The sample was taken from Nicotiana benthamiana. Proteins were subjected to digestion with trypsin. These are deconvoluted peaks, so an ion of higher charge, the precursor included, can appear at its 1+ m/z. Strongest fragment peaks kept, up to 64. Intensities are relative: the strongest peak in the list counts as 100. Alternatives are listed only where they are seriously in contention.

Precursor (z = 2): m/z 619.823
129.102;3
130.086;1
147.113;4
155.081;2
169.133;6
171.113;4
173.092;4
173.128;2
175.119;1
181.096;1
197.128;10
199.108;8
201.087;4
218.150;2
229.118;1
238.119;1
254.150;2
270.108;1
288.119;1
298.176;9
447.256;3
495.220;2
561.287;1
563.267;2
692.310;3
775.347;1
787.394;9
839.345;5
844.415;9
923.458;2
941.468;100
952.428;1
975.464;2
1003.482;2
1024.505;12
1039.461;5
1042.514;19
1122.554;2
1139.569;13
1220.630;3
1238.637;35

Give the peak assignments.
y1-H2O = 129.102, y1-NH3 = 130.086, y1 = 147.113, int PG = 155.081, a2 = 169.133, int PT-CO = 171.113, int TA = 173.092, int PT-H2O = 181.096, b2 = 197.128, int PT = 199.108, y2 = 218.150, b3 = 298.176, y4 = 447.256, int PGPQD = 495.220, y11-H2O²⁺ = 561.287, y7 = 787.394, y8 = 844.415, y9-H2O = 923.458, y9 = 941.468, b10-H2O = 1003.482, y10-H2O = 1024.505, y10 = 1042.514, y11 = 1139.569, prec = 1238.637

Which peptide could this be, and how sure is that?
VPTPGPQDQTAK - firm